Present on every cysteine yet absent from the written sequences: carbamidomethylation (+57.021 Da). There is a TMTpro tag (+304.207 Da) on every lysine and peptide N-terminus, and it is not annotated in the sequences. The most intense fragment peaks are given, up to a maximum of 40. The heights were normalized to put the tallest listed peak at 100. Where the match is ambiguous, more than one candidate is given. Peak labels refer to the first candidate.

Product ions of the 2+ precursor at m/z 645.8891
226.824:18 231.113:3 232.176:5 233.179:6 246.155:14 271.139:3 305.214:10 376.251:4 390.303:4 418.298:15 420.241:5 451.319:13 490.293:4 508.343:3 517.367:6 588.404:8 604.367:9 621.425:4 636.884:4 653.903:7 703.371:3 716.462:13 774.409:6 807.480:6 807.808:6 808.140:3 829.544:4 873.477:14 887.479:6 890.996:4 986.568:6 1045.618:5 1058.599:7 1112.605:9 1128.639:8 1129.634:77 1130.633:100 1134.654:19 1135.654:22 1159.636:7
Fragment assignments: y2 246.16, y6 703.37, y7 774.41, y8 873.48, b1 418.30, b2 517.37, b3 588.40, b4 716.46, b5 829.54, b7 1045.62, a1 390.30, prec-H2O^2+ 636.88, intact tag 305.21
Possible identities:
#1 LVAQLSEAR (confidence 99%)
Modified residues: only the fixed ones
Calculated mass: 1289.7628 Da
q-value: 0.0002
Species: Bdellovibrio bacteriovorus
Order taken from the database: S6-E7, A8-R9

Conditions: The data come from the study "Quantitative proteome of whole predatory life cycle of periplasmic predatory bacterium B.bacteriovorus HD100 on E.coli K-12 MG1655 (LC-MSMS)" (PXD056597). Organism: Bdellovibrio bacteriovorus HD100. The sample: strain: HD100 and K-12 MG1655; material: cell pellet; genotype: wild type; medium: Ca/HEPES buffer. The protease here was trypsin. Spectrometer: Orbitrap Fusion Lumos.